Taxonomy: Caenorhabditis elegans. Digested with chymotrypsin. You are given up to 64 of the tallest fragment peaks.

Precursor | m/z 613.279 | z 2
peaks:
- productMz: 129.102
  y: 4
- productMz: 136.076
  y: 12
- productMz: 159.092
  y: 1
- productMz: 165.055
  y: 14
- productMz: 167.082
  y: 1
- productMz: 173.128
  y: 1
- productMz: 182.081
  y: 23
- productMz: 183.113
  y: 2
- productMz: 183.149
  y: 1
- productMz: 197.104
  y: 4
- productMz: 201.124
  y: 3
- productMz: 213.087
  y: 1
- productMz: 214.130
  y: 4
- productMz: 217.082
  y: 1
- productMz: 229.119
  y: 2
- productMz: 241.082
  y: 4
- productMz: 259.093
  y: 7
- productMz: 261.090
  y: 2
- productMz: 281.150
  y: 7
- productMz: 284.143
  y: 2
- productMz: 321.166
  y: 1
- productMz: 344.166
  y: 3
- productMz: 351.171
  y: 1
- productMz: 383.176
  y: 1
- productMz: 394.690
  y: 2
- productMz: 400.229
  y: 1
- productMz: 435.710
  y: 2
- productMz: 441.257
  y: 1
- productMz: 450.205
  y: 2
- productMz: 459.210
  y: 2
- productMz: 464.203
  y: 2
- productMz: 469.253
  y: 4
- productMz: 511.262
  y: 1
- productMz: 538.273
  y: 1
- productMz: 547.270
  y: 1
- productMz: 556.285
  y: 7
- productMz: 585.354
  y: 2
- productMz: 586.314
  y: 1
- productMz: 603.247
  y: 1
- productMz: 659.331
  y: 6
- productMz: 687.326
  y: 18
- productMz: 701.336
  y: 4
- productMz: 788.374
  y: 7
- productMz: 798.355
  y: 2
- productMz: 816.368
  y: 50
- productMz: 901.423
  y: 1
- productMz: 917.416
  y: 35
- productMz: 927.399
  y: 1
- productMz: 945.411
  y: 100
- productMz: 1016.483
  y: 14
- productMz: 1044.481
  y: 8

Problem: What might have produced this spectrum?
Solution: GRPSASMEEVY
Est. probability: 0.99

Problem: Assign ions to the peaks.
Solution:
ion	m/z
y1	182.081
y2	281.150
b2	214.130
b5	469.253
b6	556.285
b7	687.326
b7++	344.166
b8	816.368
b9	945.411
b10	1044.481
b2-NH3	197.104
b6-H2O	538.273
b8-H2O	798.355
b9-H2O	927.399
b9-H2O++	464.203
a5	441.257
a7	659.331
a8	788.374
a9	917.416
a10	1016.483
internal EV-CO	201.124
internal EV	229.119
internal EE-H2O	241.082
internal EE	259.093
internal ME	261.090
internal PSASME	603.247
imm Y	136.076

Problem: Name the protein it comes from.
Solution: Iron-sulfur clusters transporter ABCB7, mitochondrial (abtm-1, G4SRS5), residues 532 to 542 (other genes whose proteins hold it: 1).

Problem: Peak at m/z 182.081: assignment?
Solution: You are looking at y1 at m/z 182.081, which corresponds to the last residue (Y), charge 1+.